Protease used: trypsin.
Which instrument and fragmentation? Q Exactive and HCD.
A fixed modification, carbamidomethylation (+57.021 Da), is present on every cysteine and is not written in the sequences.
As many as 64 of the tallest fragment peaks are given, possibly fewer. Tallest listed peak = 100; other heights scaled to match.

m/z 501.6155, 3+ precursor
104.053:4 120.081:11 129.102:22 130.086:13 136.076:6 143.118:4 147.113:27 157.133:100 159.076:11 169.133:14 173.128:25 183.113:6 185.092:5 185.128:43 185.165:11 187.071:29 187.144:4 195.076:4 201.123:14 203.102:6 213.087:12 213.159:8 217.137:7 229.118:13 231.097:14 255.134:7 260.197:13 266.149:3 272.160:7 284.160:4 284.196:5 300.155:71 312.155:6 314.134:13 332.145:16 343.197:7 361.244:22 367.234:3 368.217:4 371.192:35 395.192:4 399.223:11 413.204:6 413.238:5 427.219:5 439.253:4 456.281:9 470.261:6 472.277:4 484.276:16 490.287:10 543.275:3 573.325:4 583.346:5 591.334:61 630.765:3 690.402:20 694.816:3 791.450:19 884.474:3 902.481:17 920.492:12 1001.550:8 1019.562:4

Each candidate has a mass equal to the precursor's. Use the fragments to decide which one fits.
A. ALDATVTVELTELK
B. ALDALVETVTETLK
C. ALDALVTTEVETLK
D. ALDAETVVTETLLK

Chosen: B (ALDALVETVTETLK).

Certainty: 99%
Fragment assignments: 157.133 a2, 300.155 b3, 591.334 y5, 185.128 b2, 371.192 b4, 187.071 internal DA, 147.113 y1, 173.128 internal TV-CO, 129.102 y1-H2O, 361.244 y3, 690.402 y6, 791.450 y7, 902.481 y8-H2O, 484.276 b5, 332.145 internal TET, 231.097 internal ET, 201.123 internal TV, 314.134 internal TET-H2O, 260.197 y2, 229.118 internal LD, 130.086 y1-NH3, 213.087 internal ET-H2O, 920.492 y8, 185.165 internal LV-CO, 159.076 internal DA-CO, 399.223 internal DALV, 490.287 y4, 456.281 a5, 213.159 internal LV, 1001.550 y9-H2O, 272.160 a3, 343.197 a4, 203.102 internal ET-CO, 183.113 internal TV-H2O, 583.346 b6, 413.238 internal LDAL, 284.196 internal ALV, 472.277 y4-H2O, 1019.562 y9, 573.325 y5-H2O